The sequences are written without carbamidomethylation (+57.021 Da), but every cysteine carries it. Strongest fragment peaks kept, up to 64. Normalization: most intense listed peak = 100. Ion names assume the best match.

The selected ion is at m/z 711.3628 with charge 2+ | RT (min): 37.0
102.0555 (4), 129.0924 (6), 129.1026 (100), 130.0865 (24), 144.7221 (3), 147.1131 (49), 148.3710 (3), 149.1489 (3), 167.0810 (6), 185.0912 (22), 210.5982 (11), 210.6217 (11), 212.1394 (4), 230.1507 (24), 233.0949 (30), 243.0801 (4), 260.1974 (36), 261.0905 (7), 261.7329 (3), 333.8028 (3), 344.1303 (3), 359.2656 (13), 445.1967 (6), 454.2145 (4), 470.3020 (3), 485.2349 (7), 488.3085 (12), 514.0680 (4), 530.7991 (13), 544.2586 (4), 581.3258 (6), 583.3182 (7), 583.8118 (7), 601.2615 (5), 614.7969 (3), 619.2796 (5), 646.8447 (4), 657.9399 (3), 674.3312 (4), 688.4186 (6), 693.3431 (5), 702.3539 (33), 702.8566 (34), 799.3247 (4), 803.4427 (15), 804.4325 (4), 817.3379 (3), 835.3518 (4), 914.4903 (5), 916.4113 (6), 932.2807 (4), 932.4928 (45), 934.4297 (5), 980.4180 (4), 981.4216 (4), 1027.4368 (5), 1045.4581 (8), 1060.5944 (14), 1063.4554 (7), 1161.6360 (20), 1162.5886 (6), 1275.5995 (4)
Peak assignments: a1 102.06, y1-H2O 129.10, y1-NH3 130.09, y1 147.11, internal TK-H2O 212.14, internal TK 230.15, a2 233.09, b2-H2O 243.08, y2 260.20, b2 261.09, b3-H2O 344.13, y3 359.27, internal EDTV 445.20, y4-H2O 470.30, y4 488.31, y9^2 530.80, y10^2 581.33, b5-H2O 601.26, b5 619.28, y11^2 646.84, y6 688.42, parent-H2O^2 702.35, parent-NH3^2 702.86, y7 803.44, b7-H2O 817.34, b7 835.35, y8-H2O 914.49, b8-H2O 916.41, y8 932.49, b8 934.43, b9-H2O 1045.46, y9 1060.59, b9 1063.46, y10 1161.64, b11 1275.60
Peptide matches:
1. EMTKEDTVEVLK [0.99]
Mods: none
Elemental formula: C60H104N14O23S
Calculated monoisotopic mass: 1420.7119 Da
Mass error: -0.6 ppm
Matched intensity: 79%
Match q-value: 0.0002
Order taken from the database: none

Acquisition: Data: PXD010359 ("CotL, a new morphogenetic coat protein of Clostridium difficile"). The sample material stems from Clostridioides difficile 630. Conditions of this sample: strain: 630; material: spores; extract: total spore proteins, urea 8 M. The digesting enzyme was trypsin. MS instrument: Q Exactive HF | fragmentation: HCD.